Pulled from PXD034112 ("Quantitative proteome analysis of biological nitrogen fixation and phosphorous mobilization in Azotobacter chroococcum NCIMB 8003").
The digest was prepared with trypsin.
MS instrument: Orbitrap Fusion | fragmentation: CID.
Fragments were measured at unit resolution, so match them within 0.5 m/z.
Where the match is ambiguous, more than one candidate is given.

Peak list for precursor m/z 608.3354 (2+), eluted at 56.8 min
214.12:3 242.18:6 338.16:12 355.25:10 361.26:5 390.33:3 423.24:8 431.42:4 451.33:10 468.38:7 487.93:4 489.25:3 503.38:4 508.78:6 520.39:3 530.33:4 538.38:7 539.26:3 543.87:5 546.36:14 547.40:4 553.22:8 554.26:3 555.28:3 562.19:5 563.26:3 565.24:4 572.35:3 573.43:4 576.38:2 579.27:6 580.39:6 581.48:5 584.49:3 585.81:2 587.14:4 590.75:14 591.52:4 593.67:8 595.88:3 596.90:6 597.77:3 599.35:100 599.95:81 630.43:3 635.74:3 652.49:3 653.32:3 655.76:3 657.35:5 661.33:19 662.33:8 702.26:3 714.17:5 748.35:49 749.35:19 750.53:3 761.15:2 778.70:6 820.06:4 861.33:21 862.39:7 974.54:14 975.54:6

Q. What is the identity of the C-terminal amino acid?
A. R, arginine.

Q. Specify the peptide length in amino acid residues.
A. Residues: 10.

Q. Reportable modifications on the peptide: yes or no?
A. None to report.

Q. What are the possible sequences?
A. QLLLSDGQWR
Confidence in the match: 99%
Next best: -

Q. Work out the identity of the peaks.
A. a2 at 214.12, b2 at 242.18, b3-17 at 338.16, b3 at 355.25, y2 at 361.26, b4-17 at 451.33, b4 at 468.38, y3 at 489.25, b5-17 at 538.38, b5-17 13C at 539.26, y4 at 546.36, y4 13C at 547.40, b5 at 555.28, parent-18(2+) at 599.35, y5 at 661.33, y5 13C at 662.33, y6 at 748.35, y6 13C at 749.35, y7 at 861.33, y7 13C at 862.39, y8 at 974.54, y8 13C at 975.54

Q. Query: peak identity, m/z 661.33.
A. The peak at m/z 661.33 comes from y5, that is, the last 5 residues (DGQWR), charge 1+.